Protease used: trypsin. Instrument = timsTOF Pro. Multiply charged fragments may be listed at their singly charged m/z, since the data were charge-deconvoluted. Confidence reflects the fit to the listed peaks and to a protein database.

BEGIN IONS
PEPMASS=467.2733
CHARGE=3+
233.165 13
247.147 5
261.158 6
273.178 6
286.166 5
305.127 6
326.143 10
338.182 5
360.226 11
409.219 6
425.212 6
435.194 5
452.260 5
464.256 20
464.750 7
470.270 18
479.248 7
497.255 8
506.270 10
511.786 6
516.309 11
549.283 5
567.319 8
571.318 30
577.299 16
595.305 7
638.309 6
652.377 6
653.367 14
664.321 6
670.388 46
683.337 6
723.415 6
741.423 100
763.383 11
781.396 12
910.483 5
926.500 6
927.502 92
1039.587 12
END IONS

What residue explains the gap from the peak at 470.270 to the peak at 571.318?
The gap comes to 101.048. The residue that fits is threonine (T), residue mass 101.048.

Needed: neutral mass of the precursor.
1398.798 Da, found by subtracting 1.00728 from the m/z and multiplying the difference by 3.

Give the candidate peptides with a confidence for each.
VFLIWAVTHSVK
Chance of being right: 0.99

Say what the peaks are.
y7 = 741.42, y8 = 927.50, y6 = 670.39, y5 = 571.32, y8++ = 464.26, y4 = 470.27, y6-NH3 = 653.37, int(FL-CO) = 233.17, b3 = 360.23, int(THS) = 326.14, y9-H2O++ = 511.79, y6-H2O = 652.38, int(VTHS) = 425.21, y7-H2O = 723.42, int(AVTH) = 409.22, int(FL) = 261.16, y5++ = 286.17, y4-H2O = 452.26, y8-NH3 = 910.48, int(VTH) = 338.18, b2 = 247.15

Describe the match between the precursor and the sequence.
m/z (calc) = 467.2747; error = -3.1 ppm.

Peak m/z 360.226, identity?
The ion b3 gives the peak at m/z 360.226; it corresponds to the first 3 residues (VFL), charge 1+.

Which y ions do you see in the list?
y4, y5, y6, y7 and y8.